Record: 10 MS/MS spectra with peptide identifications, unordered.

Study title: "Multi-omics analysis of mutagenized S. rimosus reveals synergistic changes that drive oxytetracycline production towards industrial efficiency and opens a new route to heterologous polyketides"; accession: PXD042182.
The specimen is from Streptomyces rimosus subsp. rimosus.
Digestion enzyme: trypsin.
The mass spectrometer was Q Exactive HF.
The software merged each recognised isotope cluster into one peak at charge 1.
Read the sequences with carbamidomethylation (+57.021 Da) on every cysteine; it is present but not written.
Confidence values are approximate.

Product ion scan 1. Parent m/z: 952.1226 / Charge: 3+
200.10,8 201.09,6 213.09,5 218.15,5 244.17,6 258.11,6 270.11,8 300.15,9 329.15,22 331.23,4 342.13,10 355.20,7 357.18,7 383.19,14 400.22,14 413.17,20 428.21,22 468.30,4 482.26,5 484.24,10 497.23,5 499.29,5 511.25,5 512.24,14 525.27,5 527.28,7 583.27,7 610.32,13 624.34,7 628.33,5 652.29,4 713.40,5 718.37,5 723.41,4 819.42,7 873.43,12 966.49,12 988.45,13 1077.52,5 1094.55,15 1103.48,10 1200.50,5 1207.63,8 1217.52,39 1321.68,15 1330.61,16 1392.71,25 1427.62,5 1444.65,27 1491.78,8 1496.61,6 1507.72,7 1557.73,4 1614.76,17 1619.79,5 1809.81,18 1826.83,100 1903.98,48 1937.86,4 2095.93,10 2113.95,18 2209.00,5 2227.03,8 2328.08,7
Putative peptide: AGAEVVTIGTEPDGLNINDDCGSTHIAK [0.99]
Formula: C118H192N34O46S
Peak annotations: b3 200.10, int(AE) 201.09, int(PD) 213.09, y2 218.15, int(GAE) 258.11, int(PDG) 270.11, b4 329.15, y3 331.23, int(EPD) 342.13, int(GAEV) 357.18, int(PDGL) 383.19, a5 400.22, b5 428.21, y4 468.30, int(PDGLN) 497.23, a6 499.29, b6 527.28, b7-H2O 610.32, b7 628.33, y7 713.40, y8 873.43, y9 988.45, y10 1103.48, y11-NH3 1200.50, y11 1217.52, y12 1330.61, b15-H2O 1392.71, y13-NH3 1427.62, y13 1444.65, b16-NH3 1507.72, y14 1557.73, y15 1614.76, y17-NH3 1809.81, y17 1826.83, y18-H2O 1937.86, y20-H2O 2095.93, y20 2113.95, y21 2227.03, y22 2328.08

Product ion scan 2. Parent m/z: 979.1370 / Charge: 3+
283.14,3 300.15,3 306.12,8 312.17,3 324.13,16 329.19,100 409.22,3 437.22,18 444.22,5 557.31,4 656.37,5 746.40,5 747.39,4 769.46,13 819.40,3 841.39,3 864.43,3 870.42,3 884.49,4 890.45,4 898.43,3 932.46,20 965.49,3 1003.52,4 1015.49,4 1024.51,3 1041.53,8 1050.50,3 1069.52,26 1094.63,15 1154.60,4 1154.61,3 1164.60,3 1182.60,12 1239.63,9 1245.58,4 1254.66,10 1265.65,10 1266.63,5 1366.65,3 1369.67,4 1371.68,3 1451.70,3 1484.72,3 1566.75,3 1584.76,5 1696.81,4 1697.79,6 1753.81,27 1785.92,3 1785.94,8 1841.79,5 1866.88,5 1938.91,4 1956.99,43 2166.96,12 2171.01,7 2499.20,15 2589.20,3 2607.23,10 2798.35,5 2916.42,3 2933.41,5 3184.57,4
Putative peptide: HGELPVNANHLGPDDDCPLDLVLDPGR [0.99]
Formula: C125H195N37O43S
Peak annotations: b3-H2O 306.12, y3-NH3 312.17, b3 324.13, y3 329.19, a4 409.22, b4 437.22, y4 444.22, y5 557.31, y6 656.37, b7 747.39, y7 769.46, b16++ 841.39, y8 884.49, b9 932.46, a10 1041.53, y19-H2O++ 1050.50, b10 1069.52, y10 1094.63, a11 1154.61, b11-H2O 1164.60, b11 1182.60, b12 1239.63, y11 1254.66, y12 1369.67, b14 1451.70, y13 1484.72, b15 1566.75, y15 1696.81, y16 1753.81, b17 1841.79, y17 1866.88, b20 2166.96, y20-H2O 2171.01, y23 2499.20, b24-H2O 2589.20, b24 2607.23, y26 2798.35

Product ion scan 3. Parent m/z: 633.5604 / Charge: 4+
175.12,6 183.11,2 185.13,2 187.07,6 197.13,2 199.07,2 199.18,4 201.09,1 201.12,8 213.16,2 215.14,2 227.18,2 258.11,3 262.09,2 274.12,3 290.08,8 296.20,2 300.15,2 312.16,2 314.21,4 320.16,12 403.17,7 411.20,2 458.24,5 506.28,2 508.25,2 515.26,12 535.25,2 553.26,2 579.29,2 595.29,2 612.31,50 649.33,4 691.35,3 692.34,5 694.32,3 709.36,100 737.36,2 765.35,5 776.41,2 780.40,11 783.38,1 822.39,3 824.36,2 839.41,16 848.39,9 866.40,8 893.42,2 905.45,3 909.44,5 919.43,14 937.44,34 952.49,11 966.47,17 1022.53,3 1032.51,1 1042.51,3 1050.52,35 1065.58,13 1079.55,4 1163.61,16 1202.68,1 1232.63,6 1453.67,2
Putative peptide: LAEGHADATAILCELGEAPPGPGER [0.99]
Formula: C107H171N31O38S
Peak annotations: y1 175.12, b2 185.13, int(EG) 187.07, int(IL-CO) 199.18, int(AE) 201.09, int(IL) 227.18, int(AEG) 258.11, int(CE-CO) 262.09, int(LC) 274.12, int(CE) 290.08, int(ELG) 300.15, int(LCE) 403.17, y4 458.24, b5 508.25, y5 515.26, int(PPGPGE) 535.25, b6 579.29, y6-NH3 595.29, y6 612.31, y7-H2O 691.35, y7-NH3 692.34, b7 694.32, y7 709.36, a8 737.36, b8 765.35, y8 780.40, b9-H2O 848.39, b9 866.40, y9 909.44, b10-H2O 919.43, b10 937.44, y10 966.47, a11 1022.53, b11-H2O 1032.51, b11 1050.52, y11 1079.55, b12 1163.61

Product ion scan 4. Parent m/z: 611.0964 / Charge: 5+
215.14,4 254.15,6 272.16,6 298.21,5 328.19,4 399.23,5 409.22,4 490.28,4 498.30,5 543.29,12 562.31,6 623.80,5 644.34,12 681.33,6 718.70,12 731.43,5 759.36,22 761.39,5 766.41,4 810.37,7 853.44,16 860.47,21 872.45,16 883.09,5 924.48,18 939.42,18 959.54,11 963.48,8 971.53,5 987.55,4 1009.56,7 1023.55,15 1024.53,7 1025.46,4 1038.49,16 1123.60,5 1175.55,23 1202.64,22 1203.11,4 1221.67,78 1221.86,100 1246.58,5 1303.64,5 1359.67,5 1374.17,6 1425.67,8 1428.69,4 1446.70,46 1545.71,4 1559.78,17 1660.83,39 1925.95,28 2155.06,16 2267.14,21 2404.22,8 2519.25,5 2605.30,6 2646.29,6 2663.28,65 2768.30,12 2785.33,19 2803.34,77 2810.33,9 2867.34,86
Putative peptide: AIGM(+15.99)GSDHLLDHLLSGDRDRDQDETIR [0.90]
Formula: C124H203N41O47S
Peak annotations: y18+++ 718.70, y6 761.39, y16++ 963.48, y10 1303.64, y25-NH3++ 1425.67, y13-NH3 1545.71, y16 1925.95, y19 2267.14, y20 2404.22, y21 2519.25, y23-NH3 2646.29, y23 2663.28, y25-CH4SO 2803.34, y24 2810.33, y25 2867.34

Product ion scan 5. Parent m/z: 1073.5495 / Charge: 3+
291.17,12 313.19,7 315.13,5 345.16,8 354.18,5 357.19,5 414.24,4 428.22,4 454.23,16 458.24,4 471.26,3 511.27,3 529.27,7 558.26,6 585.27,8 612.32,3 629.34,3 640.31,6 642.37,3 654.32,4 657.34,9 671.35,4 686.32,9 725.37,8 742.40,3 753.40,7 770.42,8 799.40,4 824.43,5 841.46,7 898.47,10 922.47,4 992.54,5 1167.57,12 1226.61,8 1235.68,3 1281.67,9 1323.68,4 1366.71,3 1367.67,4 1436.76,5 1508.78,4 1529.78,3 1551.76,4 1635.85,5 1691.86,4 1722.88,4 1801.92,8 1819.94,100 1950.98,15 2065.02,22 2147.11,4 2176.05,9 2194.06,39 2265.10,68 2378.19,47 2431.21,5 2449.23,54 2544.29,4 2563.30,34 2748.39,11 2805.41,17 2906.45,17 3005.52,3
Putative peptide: VNVTGWLALAENMPSGAALRPGDVLTMYSGK [0.99]
Formula: C142H228N38O43S2
Peak annotations: y3 291.17, b3 313.19, int(AEN) 315.13, int(TGW) 345.16, int(GWL) 357.19, b4 414.24, y4 454.23, int(TGWL) 458.24, b5 471.26, y5 585.27, a6 629.34, b6-NH3 640.31, b6 657.34, y6 686.32, b7-NH3 753.40, b7 770.42, y7 799.40, b8-NH3 824.43, b8 841.46, y8 898.47, y11 1167.57, y25++ 1281.67, y12 1323.68, y13 1436.76, y30-NH3++ 1551.76, y16 1635.85, y17 1722.88, y18-H2O 1801.92, y18 1819.94, y19 1950.98, y20 2065.02, y21-H2O 2176.05, y21 2194.06, y22 2265.10, y23 2378.19, y24-H2O 2431.21, y24 2449.23, y25-H2O 2544.29, y26 2748.39, y27 2805.41, y28 2906.45, y29 3005.52

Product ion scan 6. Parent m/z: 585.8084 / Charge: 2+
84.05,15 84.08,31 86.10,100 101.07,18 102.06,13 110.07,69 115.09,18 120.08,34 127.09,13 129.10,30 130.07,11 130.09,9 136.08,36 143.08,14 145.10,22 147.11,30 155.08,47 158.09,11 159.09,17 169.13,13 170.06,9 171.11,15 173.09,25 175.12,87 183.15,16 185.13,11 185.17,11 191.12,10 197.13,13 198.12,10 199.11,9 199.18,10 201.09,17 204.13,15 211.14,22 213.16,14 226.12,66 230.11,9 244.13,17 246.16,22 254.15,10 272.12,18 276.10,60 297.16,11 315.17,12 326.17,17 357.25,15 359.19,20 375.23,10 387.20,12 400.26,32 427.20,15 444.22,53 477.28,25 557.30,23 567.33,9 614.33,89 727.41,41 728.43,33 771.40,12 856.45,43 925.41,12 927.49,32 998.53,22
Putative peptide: ATAAELGIGPDR [0.99]
Formula: C49H83N15O18
Peak annotations: imm E-H2O 84.05, imm L/I 86.10, imm E 102.06, int(AA-CO) 115.09, int(AA) 143.08, a2 145.10, b2-H2O 155.08, y1-NH3 158.09, int(LG) 171.11, b2 173.09, y1 175.12, int(AE) 201.09, b3-H2O 226.12, b3 244.13, int(AAE) 272.12, b4-H2O 297.16, b4 315.17, y3 387.20, y4-NH3 427.20, y4 444.22, y6 614.33, y8 856.45, y9 927.49, y10 998.53

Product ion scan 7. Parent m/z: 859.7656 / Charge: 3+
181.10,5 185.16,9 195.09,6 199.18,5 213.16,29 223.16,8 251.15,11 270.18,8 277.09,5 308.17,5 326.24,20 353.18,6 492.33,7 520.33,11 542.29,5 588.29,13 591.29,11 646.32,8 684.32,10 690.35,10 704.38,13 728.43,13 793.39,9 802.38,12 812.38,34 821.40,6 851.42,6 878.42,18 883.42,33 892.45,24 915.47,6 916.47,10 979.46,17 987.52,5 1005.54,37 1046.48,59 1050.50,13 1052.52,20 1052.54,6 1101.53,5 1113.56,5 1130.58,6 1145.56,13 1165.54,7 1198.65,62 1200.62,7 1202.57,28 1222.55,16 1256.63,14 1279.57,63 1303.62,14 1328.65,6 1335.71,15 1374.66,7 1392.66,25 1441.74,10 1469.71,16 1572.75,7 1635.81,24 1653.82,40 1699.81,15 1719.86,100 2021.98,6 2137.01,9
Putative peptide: TTVPHDAAVLPTATGVYAGAGWHER [0.90]
Formula: C115H173N33O35
Peak annotations: int(PHDAAV) 591.29, y5 684.32, b8 793.39, y7 812.38, y8 883.42, b9 892.45, b10-H2O 987.52, b10 1005.54, y9 1046.48, y11 1202.57, y12 1303.62, y13 1374.66, y15 1572.75

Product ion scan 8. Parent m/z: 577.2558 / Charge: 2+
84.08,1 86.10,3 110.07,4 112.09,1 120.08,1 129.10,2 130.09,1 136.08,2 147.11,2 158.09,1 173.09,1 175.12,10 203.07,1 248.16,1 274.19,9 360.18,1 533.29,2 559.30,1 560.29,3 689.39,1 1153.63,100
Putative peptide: SDDM(+15.99)DVNITK [0.90]
Formula: C45H76N12O21S
Peak annotations: imm K-NH3 84.08, imm L/I 86.10, y1-H2O 129.10, y1-NH3 130.09, y1 147.11, b2 203.07, y2 248.16, y6 689.39

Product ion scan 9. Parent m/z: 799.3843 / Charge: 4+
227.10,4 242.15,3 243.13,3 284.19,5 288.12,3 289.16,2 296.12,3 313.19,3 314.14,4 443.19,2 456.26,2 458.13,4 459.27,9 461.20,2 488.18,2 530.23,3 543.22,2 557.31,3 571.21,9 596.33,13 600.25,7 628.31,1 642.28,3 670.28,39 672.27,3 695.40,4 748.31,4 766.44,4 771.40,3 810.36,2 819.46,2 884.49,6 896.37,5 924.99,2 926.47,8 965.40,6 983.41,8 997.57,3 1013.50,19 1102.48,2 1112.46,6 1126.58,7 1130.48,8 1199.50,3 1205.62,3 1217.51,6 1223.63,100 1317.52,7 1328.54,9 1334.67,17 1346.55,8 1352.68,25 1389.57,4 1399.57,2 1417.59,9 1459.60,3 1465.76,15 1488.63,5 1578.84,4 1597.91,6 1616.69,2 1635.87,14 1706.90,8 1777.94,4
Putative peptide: CCHLVPESFSEAAAGLIEPLSCAVHGLNR [0.99]
Formula: C136H216N40O43S3
Peak annotations: int(PE) 227.10, int(AGL) 242.15, int(IE) 243.13, int(SEA) 288.12, y2 289.16, int(PES-H2O) 296.12, int(AAGL) 313.19, int(PES) 314.14, b3 458.13, y4 459.27, int(PESF) 461.20, a4 543.22, b4 571.21, y5 596.33, b10-H2O++ 600.25, int(PLSCAV) 628.31, b5 670.28, y6 695.40, y7 766.44, b7 896.37, y18++ 924.99, y8 926.47, b8-H2O 965.40, b8 983.41, y9 1013.50, a9 1102.48, b9-H2O 1112.46, y10 1126.58, b9 1130.48, b10-H2O 1199.50, y11-H2O 1205.62, b10 1217.51, y11 1223.63, b11-H2O 1328.54, y12-H2O 1334.67, b11 1346.55, y12 1352.68, b12-H2O 1399.57, b12 1417.59, y13 1465.76, b13 1488.63, y14 1578.84, b15 1616.69, y15 1635.87, y16 1706.90, y17 1777.94

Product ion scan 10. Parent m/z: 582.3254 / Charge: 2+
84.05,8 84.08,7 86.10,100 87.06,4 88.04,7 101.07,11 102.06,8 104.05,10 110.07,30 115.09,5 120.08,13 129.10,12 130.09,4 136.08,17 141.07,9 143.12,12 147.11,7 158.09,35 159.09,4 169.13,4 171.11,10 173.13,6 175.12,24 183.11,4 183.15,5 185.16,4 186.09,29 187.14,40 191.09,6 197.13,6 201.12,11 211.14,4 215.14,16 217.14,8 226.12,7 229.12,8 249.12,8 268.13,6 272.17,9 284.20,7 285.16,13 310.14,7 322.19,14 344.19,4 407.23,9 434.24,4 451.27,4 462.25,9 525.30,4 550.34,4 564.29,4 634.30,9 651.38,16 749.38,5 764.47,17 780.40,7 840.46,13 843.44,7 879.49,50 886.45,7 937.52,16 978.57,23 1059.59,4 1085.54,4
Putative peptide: NAVDLTVYIR [0.99]
Formula: C52H86N14O16
Peak annotations: imm L/I 86.10, a1 87.06, imm D 88.04, imm Y 136.08, int(AV-CO) 143.12, a2 158.09, int(AV) 171.11, int(TV-CO) 173.13, y1 175.12, int(TV-H2O) 183.11, b2 186.09, int(LT-CO) 187.14, int(LT-H2O) 197.13, int(TV) 201.12, int(LT) 215.14, int(DL) 229.12, b3-NH3 268.13, b3 285.16, y3-NH3 434.24, y3 451.27, y9++ 525.30, y4 550.34, y5 651.38, y6 764.47, y7 879.49, y8 978.57